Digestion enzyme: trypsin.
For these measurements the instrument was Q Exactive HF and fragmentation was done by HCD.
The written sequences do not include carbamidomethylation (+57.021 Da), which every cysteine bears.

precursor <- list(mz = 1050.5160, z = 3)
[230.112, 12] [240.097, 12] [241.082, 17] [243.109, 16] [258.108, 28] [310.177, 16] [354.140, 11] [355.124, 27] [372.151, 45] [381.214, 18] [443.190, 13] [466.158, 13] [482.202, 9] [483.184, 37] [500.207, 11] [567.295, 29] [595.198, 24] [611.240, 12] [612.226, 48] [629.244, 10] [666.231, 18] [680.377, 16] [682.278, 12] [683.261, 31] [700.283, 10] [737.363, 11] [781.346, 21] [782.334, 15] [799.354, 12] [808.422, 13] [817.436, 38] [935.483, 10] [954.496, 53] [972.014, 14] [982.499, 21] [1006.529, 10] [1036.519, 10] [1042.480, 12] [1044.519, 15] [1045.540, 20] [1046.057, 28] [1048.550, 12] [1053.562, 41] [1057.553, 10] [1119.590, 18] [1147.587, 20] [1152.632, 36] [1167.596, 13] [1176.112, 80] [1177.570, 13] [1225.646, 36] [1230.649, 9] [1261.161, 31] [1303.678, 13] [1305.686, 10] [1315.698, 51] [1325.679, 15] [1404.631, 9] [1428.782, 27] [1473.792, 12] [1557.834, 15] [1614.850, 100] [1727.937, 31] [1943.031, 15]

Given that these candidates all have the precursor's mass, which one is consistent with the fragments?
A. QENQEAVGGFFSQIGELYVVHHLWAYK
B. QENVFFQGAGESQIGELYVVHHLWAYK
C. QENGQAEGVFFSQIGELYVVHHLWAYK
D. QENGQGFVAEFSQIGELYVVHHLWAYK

(A)
b and y ions matched: 27 for A, 18 for B, 18 for C and 18 for D.

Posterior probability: 90%
Annotation: 310.18 (y_2), 381.21 (y_3), 567.30 (y_4), 680.38 (y_5), 817.44 (y_6), 954.50 (y_7), 1053.56 (y_8), 1152.63 (y_9), 1315.70 (y_10), 1428.78 (y_11), 1557.83 (y_12), 1614.85 (y_13), 1727.94 (y_14), 1943.03 (y_16), 972.01 (y_16²⁺), 1045.54 (y_17²⁺), 1147.59 (y_19²⁺), 1176.11 (y_20²⁺), 1225.65 (y_21²⁺), 1261.16 (y_22²⁺), 1325.68 (y_23²⁺), 258.11 (b_2), 372.15 (b_3), 500.21 (b_4), 629.24 (b_5), 700.28 (b_6), 799.35 (b_7), 1167.60 (y_20-NH3²⁺), 240.10 (b_2-H2O), 241.08 (b_2-NH3), 354.14 (b_3-H2O), 355.12 (b_3-NH3), 482.20 (b_4-H2O), 483.18 (b_4-NH3), 611.24 (b_5-H2O), 612.23 (b_5-NH3), 682.28 (b_6-H2O), 683.26 (b_6-NH3), 781.35 (b_7-H2O), 782.33 (b_7-NH3), 1404.63 (b_13-H2O), 230.11 (a_2), 1044.52 (parent-H2O³⁺), 243.11 (int(NQ)), 443.19 (int(NQEA))